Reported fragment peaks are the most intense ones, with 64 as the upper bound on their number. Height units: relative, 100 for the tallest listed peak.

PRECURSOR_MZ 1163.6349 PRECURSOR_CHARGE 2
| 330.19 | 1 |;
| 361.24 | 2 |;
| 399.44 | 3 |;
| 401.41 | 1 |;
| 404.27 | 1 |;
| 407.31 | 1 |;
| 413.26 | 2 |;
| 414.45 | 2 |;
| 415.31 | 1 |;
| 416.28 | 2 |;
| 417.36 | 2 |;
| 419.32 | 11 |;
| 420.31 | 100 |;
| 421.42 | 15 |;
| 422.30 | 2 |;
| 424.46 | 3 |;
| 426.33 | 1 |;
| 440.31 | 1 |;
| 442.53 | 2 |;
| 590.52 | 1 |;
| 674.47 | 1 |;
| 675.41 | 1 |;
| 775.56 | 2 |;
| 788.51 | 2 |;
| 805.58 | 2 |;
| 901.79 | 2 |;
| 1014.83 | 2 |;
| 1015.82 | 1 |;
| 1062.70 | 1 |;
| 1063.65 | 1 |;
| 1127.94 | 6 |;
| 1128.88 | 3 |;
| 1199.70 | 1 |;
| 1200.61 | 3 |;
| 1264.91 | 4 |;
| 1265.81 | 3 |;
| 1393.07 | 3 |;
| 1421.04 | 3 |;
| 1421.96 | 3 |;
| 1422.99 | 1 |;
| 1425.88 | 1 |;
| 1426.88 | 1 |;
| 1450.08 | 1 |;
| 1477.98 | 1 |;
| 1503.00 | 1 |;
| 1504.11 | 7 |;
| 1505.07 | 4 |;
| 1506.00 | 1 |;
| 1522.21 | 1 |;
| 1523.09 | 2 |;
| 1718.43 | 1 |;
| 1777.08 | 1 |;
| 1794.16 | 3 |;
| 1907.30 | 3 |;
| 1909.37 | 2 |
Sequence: [+304.2054]-DLGPTLLIHGVTPVTC[+57.0215]TDL [99%]
Calculated monoisotopic mass: 2325.2557 Da
Mass error: -0.2 ppm
Backbone bonds with an ion: 8 of 18
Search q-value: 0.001
Protein match: Solute carrier family 12 member 9 (Slc12a9, Q66HR0)
Precursor neutral mass: 2325.255 Da
Matched peaks: b1 (420.31); b1 M+1 (421.42); b12-H2O (1504.11); b8 (1127.94); b9 (1264.91); a11 (1393.07); b11 (1421.04); b11 M+1 (1421.96); y17 (1794.16); b8 M+1 (1128.88); b9 M+1 (1265.81); y18 (1907.30); y7 (805.58); b7 (1014.83); b3 (590.52); b7 M+1 (1015.82)

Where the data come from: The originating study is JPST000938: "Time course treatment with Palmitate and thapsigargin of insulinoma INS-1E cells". The sample under study is from Rattus rattus. Rat INS-1E insulinoma cells were treated with palmitate or thapsigargin over a time course (0, 4, 16, 24 h) in biological duplicate, each set labelled with iTRAQ 8-plex. The study maps the beta-cell proteome response to lipotoxicity and ER stress. Sample conditions: material: INS-1E insulinoma cells; strain: INS-1E. Peptides were produced with trypsin as the protease. Instrument = LTQ Orbitrap Velos; fragmentation = CID. Fragment masses are of low resolution, good to about 0.5 m/z.